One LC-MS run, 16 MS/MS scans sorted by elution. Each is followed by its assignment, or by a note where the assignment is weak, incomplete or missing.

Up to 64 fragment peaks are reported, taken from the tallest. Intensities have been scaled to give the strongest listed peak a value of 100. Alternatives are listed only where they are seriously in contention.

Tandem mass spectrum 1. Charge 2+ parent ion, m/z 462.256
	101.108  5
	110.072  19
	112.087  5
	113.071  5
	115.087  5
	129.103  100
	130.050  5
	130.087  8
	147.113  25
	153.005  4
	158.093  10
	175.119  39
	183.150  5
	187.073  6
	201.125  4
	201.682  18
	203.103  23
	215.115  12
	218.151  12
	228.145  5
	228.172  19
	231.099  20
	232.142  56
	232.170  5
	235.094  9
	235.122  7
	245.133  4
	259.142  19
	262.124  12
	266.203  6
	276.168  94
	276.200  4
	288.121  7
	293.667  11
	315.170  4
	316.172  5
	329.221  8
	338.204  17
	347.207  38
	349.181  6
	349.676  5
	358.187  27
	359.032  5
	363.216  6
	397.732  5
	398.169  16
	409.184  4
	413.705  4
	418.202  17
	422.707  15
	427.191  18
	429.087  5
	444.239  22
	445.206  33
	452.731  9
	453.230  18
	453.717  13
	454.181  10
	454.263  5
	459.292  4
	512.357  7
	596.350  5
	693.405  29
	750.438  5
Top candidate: TEPHKPSK - 70%
Ions assigned: 101.108 (imm K); 110.072 (imm H); 129.103 (y1-H2O+); 130.087 (y1-NH3+); 147.113 (y1+); 203.103 (a2+); 231.099 (b2+); 338.204 (y6-H2O++); 347.207 (y6++); 459.292 (y4+); 596.350 (y5+); 693.405 (y6+)

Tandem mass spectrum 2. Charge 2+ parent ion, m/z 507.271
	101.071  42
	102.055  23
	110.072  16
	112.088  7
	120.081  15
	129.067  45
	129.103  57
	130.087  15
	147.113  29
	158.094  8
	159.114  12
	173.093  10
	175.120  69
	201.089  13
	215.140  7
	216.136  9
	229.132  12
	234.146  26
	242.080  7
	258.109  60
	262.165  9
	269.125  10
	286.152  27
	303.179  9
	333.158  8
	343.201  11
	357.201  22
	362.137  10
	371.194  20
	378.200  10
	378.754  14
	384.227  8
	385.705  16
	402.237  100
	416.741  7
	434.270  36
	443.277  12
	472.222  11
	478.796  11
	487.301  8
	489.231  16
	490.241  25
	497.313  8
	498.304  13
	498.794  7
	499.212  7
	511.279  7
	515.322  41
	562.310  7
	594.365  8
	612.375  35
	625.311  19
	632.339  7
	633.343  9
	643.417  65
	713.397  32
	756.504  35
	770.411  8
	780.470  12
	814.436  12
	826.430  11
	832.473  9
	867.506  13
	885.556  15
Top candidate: no peptide assigned

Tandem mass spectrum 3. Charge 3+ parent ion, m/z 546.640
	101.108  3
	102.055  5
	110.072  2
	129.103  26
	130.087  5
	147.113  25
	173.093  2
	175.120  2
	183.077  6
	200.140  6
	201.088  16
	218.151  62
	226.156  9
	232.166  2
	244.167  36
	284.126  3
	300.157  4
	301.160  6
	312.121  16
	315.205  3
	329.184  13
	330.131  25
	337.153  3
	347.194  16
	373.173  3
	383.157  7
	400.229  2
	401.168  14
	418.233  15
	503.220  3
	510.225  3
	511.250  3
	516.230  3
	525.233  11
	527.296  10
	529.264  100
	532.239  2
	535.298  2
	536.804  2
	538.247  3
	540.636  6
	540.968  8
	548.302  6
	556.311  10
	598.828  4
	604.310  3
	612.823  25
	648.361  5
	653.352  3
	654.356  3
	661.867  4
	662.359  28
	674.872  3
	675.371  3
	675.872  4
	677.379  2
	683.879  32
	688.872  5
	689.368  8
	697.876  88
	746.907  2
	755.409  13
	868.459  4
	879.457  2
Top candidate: QRLEPSLRDEVAPK - 99%
Formula: C70H120N22O23; Theoretical neutral mass: 1636.8897 Da; From protein: ATP-dependent protease ATPase subunit HslU (hslU, Q72C17); Organism: Nitratidesulfovibrio vulgaris
Ions assigned: 101.108 (imm K); 102.055 (imm E); 129.103 (y1-H2O+); 130.087 (y1-NH3+); 147.113 (y1+); 226.156 (y2-H2O+); 244.167 (y2+); 300.157 (internal EVA); 315.205 (y3+); 527.296 (b4+); 540.636 (precursor-H2O+++); 540.968 (precursor-NH3+++); 548.302 (b9++); 556.311 (y10++); 604.310 (b10-NH3++); 612.823 (b10++); 653.352 (b11-H2O++); 662.359 (b11++); 677.379 (y12++); 688.872 (b12-H2O++); 689.368 (b12-NH3++); 697.876 (b12++); 746.907 (y13-NH3++)

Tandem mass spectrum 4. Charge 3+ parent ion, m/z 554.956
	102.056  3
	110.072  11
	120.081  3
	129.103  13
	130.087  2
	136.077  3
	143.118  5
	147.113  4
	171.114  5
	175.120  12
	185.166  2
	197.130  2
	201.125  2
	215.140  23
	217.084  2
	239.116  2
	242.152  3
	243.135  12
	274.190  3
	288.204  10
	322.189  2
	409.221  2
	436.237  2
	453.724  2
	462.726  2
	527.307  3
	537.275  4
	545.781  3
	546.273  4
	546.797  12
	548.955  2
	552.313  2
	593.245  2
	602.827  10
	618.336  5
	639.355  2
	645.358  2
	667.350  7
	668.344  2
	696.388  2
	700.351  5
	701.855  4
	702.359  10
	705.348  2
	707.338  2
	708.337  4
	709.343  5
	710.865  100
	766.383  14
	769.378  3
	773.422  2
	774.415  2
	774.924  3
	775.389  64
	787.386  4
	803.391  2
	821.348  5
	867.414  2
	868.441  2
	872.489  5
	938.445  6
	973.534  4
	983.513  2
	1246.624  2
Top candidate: IESETSRIEKWER - 98%
Formula: C71H115N21O25; Theoretical neutral mass: 1661.8373 Da; From protein: Flagellar hook-associated protein 2 (DVU_0863, Q72DR6); Organism: Nitratidesulfovibrio vulgaris
Ions assigned: 102.056 (imm E); 175.120 (y1+); 215.140 (a2+); 217.084 (internal ES); 243.135 (b2+); 548.955 (precursor-H2O+++); 602.827 (y9++); 618.336 (y4+); 667.350 (y10++); 701.855 (y11-H2O++); 710.865 (y11++); 766.383 (y12-H2O++); 775.389 (y12++); 803.391 (b7+)

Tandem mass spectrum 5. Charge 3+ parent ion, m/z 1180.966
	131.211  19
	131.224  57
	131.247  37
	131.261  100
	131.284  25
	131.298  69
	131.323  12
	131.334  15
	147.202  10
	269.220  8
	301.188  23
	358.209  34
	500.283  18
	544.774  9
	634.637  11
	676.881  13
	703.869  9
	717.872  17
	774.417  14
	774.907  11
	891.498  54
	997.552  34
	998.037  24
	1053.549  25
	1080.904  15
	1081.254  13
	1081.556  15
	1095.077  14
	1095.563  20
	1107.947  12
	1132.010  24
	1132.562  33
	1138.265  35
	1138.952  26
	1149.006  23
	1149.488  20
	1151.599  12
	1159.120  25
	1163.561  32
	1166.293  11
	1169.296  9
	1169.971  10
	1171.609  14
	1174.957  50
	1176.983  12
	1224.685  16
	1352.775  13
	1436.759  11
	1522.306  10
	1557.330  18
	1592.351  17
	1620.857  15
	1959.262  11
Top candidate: unknown

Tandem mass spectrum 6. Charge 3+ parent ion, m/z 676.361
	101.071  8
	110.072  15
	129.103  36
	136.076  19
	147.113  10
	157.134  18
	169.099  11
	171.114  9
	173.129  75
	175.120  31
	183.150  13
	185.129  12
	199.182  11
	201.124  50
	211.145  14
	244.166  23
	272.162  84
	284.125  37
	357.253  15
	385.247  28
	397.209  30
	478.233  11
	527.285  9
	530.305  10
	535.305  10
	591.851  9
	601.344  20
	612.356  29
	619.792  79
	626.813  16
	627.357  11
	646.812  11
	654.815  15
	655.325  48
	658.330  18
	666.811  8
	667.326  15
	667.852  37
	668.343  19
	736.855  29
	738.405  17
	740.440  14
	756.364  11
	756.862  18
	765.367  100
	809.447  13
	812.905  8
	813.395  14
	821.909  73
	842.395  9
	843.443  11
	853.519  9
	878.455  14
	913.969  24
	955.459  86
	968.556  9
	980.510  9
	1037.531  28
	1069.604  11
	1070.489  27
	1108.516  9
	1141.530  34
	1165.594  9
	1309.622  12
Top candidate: no reliable match

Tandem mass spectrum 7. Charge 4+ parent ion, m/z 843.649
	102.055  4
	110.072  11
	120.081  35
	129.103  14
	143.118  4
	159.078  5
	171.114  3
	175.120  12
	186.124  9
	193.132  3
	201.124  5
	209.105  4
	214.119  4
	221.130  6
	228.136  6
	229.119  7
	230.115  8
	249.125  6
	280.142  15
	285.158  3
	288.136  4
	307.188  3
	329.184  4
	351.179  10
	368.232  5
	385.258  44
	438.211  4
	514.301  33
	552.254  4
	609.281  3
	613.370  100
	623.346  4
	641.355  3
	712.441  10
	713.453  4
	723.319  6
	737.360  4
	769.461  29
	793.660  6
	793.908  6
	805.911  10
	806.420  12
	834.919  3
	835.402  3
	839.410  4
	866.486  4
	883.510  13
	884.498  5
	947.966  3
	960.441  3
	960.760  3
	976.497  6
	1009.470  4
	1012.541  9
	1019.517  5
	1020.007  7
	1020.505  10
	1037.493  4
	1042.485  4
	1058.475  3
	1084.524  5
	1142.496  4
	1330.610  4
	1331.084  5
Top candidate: not identified

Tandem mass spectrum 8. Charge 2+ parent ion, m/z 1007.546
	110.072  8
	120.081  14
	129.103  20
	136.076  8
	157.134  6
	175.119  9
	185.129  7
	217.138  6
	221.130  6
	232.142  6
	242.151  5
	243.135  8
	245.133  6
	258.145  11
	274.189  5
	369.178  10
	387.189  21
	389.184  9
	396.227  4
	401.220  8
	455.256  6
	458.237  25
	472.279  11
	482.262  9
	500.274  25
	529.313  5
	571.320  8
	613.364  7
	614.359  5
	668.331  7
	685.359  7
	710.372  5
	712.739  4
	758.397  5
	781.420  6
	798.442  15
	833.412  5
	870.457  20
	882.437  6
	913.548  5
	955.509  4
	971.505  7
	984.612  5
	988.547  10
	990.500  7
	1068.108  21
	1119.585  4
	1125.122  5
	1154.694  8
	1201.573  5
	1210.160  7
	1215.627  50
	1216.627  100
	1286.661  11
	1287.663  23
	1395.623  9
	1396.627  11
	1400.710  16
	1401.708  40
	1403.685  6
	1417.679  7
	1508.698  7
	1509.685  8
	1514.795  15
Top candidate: no peptide assigned
Seems to contain ions of: SGLELINAPFTPAMLPEGR [z=2] - 175.119 (y1+); 232.142 (y2+); 258.145 (b3+); 387.189 (b4+); 458.237 (y4+); 500.274 (b5+); 571.320 (y5+); 1215.627 (y11+); 1286.661 (y12+)

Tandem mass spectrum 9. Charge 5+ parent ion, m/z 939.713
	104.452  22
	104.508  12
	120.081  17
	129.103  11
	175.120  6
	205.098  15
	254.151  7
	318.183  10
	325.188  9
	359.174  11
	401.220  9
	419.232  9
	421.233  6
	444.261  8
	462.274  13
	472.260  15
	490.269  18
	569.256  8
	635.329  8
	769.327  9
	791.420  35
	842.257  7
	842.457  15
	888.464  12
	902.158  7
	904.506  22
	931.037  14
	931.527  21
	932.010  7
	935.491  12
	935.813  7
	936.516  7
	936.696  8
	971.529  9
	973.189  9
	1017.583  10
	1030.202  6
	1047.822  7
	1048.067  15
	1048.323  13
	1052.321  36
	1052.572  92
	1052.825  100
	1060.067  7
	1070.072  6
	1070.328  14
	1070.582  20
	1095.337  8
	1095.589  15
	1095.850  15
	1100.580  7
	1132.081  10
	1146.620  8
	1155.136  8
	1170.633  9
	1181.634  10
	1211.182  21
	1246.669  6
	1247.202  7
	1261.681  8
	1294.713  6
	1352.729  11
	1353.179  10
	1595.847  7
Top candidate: unidentified

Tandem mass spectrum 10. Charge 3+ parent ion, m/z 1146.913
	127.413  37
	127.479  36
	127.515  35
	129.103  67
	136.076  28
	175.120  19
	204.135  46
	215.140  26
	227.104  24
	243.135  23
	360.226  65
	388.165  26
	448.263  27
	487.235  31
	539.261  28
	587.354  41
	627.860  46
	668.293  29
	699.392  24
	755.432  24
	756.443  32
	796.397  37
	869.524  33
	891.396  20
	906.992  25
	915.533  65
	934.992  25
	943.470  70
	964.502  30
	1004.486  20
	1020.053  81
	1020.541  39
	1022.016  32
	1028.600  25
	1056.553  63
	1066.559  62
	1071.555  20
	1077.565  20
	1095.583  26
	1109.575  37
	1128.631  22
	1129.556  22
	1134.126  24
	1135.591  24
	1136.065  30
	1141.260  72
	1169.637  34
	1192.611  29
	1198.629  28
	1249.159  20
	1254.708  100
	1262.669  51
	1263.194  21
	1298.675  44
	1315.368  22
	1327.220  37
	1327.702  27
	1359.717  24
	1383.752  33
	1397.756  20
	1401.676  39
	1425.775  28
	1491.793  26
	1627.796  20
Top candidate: no confident match
Seems to contain ions of: IENTSELEKELDGLKIDDVEIIFKESGGYR [z=3] - 175.120 (y1+); 243.135 (b2+); 539.261 (y5+); 796.397 (y7+); 1056.553 (y9+); 1169.637 (y10+); 1298.675 (y11+); 1401.676 (b12+); 1627.796 (y14+)

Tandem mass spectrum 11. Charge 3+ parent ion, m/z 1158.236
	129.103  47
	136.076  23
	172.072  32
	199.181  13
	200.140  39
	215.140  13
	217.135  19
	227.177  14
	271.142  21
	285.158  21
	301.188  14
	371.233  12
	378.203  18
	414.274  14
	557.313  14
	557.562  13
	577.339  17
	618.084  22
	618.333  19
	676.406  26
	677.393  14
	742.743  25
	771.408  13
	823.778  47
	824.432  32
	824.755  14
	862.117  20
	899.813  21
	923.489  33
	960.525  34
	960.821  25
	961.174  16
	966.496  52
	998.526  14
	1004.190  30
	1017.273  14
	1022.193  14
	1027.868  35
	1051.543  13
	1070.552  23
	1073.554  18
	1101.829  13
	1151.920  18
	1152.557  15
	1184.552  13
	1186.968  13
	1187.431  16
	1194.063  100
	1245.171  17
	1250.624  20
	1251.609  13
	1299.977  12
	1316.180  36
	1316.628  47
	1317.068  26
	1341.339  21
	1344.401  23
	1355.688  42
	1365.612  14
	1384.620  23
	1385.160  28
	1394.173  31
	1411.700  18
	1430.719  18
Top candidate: NGLTDGQGVMIPAANVGDLMLDEDVMEAVREGR - 60%
Ions assigned: 172.072 (b2+); 285.158 (b3+); 1152.557 (precursor-NH3+++); 1194.063 (y22++); 1250.624 (y23++); 1385.160 (y26-H2O++); 1394.173 (y26++)

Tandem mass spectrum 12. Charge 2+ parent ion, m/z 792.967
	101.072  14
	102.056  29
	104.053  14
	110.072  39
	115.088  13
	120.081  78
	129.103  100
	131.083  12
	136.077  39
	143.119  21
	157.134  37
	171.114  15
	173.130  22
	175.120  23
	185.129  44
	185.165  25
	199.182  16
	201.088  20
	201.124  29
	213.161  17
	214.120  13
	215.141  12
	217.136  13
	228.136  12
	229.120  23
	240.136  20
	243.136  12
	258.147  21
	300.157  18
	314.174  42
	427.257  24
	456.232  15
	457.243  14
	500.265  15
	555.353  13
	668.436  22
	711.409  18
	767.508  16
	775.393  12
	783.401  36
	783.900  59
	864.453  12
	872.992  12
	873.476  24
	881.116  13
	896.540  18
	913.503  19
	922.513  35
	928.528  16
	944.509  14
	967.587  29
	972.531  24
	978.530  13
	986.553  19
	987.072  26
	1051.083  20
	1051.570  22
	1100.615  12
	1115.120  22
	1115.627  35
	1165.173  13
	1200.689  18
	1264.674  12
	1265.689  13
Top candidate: unassigned

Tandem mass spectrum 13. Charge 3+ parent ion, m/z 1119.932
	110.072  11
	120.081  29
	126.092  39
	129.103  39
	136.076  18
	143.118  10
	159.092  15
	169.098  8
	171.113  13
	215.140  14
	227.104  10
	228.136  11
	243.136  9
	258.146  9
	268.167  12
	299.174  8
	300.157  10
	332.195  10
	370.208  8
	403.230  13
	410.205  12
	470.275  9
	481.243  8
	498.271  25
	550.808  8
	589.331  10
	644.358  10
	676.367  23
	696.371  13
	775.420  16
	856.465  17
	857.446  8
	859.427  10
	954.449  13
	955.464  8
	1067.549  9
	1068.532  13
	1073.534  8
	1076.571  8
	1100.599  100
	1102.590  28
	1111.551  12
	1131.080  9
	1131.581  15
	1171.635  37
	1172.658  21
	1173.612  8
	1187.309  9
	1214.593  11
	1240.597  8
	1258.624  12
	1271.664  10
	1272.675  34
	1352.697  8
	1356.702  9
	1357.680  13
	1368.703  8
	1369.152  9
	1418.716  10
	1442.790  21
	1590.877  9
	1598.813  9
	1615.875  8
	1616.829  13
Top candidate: AVAQGAPTPESTFVLEK[Acetyl]FGLTAPEVVSSVAGQK - 90%
Formula: C151H241N37O49; Theoretical neutral mass: 3356.7504 Da; From protein: inorganic diphosphatase (ppaC, Q72BJ9); Organism: Nitratidesulfovibrio vulgaris
Ions assigned: 120.081 (imm F); 126.092 (imm K(ac)-NH3); 129.103 (y1-H2O+); 143.118 (a2+); 169.098 (internal AP); 171.113 (b2+); 215.140 (internal LT); 227.104 (internal PE); 228.136 (internal VAG); 243.136 (y5-NH3++); 258.146 (y2-NH3+); 299.174 (internal VAQ); 300.157 (internal EK[Acetyl]); 332.195 (y3+); 370.208 (b4+); 403.230 (y4+); 410.205 (b5-NH3+); 470.275 (a6+); 481.243 (b6-NH3+); 498.271 (b6+); 550.808 (y11++); 589.331 (y6+); 676.367 (y7+); 696.371 (b8+); 775.420 (y8+); 1100.599 (y11+); 1171.635 (y12+); 1240.597 (b13-NH3+); 1272.675 (y13+); 1356.702 (b14+); 1442.790 (y15+); 1598.813 (b16+)

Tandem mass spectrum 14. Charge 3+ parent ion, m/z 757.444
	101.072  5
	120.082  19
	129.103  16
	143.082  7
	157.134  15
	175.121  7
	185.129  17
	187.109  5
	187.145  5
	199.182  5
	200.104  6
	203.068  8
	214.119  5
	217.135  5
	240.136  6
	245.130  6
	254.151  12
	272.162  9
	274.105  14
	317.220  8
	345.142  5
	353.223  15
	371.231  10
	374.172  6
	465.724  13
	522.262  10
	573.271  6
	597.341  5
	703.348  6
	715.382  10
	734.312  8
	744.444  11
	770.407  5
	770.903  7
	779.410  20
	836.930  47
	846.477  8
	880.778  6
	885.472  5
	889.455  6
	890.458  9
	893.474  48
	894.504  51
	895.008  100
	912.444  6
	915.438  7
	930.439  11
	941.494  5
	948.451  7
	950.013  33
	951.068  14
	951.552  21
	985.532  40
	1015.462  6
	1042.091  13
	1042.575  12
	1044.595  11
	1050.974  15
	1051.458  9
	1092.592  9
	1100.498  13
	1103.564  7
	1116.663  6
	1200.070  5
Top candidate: LASVIPFEQAVELLKDSIK[Acetyl]K - 65%; else LASVIPFEQAVELLKDSIKK[Acetyl] - 5%
Ions assigned for the first candidate: 101.072 (imm Q); 120.082 (imm F); 129.103 (y1-H2O+); 157.134 (a2+); 185.129 (b2+); 254.151 (b3-H2O+); 272.162 (b3+); 317.220 (y2+); 353.223 (b4-H2O+); 371.231 (b4+); 985.532 (b9+)

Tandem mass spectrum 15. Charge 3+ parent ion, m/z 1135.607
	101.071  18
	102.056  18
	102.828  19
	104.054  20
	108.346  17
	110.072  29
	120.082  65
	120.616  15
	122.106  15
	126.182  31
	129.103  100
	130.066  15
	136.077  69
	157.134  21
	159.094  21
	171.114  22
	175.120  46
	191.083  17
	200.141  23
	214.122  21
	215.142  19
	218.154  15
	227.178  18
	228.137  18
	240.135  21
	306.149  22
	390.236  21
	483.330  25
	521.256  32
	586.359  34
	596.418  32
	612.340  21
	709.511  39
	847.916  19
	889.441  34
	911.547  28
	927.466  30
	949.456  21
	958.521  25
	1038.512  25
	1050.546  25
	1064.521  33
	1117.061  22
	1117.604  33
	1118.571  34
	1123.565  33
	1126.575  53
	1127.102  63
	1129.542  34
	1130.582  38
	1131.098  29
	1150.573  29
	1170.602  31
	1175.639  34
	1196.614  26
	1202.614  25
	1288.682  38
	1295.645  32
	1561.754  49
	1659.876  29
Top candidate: no reliable match

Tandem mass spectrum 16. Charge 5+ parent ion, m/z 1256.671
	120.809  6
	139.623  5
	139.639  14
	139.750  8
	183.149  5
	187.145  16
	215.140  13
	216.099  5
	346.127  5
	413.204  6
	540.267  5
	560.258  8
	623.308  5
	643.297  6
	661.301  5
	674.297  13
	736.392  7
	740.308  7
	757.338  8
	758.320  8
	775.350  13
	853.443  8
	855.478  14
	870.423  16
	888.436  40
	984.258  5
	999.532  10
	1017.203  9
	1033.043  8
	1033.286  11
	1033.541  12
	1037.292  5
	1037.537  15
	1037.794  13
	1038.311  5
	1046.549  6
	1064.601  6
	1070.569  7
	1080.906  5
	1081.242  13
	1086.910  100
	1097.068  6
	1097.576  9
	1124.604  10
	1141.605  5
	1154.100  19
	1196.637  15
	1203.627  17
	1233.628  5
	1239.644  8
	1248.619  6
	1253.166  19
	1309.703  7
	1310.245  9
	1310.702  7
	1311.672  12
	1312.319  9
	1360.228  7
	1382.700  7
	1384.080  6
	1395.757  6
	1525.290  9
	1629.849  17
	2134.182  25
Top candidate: unidentified

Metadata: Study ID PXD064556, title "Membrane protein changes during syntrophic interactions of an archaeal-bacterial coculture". Species in the dataset: Nitratidesulfovibrio vulgaris str. Hildenborough and Methanococcus maripaludis S2. Recorded for this sample: material: whole cells; medium: CCMA medium, anaerobic, 37 °C; time: stationary phase. The protease used was trypsin. Acquisition details: instrument Orbitrap Exploris 480, fragmentation HCD.